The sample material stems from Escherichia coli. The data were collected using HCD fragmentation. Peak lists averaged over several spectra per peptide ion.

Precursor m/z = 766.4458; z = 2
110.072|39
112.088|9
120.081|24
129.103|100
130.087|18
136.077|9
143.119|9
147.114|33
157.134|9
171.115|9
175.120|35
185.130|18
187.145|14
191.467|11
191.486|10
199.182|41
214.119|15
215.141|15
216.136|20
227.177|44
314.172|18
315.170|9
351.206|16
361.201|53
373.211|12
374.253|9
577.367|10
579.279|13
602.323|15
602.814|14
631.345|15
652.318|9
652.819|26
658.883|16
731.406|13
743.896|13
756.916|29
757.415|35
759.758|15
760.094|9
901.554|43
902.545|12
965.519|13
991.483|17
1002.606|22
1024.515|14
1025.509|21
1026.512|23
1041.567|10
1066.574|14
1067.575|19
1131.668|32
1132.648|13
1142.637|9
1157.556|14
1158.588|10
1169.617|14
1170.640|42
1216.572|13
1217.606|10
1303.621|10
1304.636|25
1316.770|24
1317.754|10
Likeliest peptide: SKGKETPINLLGFK
How sure: 99%
Close rivals: -
Monoisotopic mass: 1530.8770 Da | Source protein: Deferrochelatase (efeB, P31545) | Position in protein: 221-234 | Species: Escherichia coli | Order not shown by the fragments: S1-K2, G3-E5, P7-L11, G12-F13
Peak annotations: 129.103 = y1-H2O | 901.554 = y8 | 147.114 = y1 | 1316.770 = y12 | 120.081 = Imm-F | 1002.606 = y9 | 216.136 = b2 | 130.087 = y1-NH3 | 658.883 = y12(2+) | 351.206 = y3 | 631.345 = b6 | 902.545 = y8 isotope | 1317.754 = y12 isotope | 315.170 = internal GKE